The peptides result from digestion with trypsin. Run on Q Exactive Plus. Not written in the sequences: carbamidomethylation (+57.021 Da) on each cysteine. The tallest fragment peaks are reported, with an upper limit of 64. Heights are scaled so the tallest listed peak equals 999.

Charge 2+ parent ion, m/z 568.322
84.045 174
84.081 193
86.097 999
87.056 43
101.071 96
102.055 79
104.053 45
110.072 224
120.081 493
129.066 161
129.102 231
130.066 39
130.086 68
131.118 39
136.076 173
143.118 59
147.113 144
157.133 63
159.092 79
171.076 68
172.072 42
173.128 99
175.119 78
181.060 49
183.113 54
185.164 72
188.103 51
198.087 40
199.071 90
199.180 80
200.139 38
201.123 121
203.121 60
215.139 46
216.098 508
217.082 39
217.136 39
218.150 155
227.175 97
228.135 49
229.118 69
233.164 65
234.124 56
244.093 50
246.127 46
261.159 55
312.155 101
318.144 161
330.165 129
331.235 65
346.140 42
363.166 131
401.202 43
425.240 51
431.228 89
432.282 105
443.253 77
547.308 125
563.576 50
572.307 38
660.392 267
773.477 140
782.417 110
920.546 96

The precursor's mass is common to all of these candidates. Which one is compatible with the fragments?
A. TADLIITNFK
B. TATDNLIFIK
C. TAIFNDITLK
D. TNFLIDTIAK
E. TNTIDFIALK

Candidate D.

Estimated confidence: secure, 99%
Annotated peaks: 86.097 (immonium L/I), 216.098 (b2), 120.081 (immonium F), 660.392 (y6), 129.102 (y1-H2O), 84.081 (immonium K-NH3), 218.150 (y2), 147.113 (y1), 773.477 (y7), 363.166 (b3), 330.165 (IDT internal), 547.308 (y5), 201.123 (y2-NH3), 432.282 (y4), 312.155 (IDT-H2O internal), 227.175 (LI internal), 920.546 (y8), 199.071 (b2-NH3), 199.180 (LI-CO internal), 443.253 (LIDT internal), 229.118 (ID internal), 130.086 (y1-NH3), 233.164 (FL-CO internal), 331.235 (y3), 261.159 (FL internal), 188.103 (a2), 215.139 (TI internal), 87.056 (immonium N), 401.202 (DTIA internal), 346.140 (b3-NH3), 198.087 (b2-H2O), 217.082 (DT internal), 200.139 (y2-H2O), 572.307 (b5-NH3)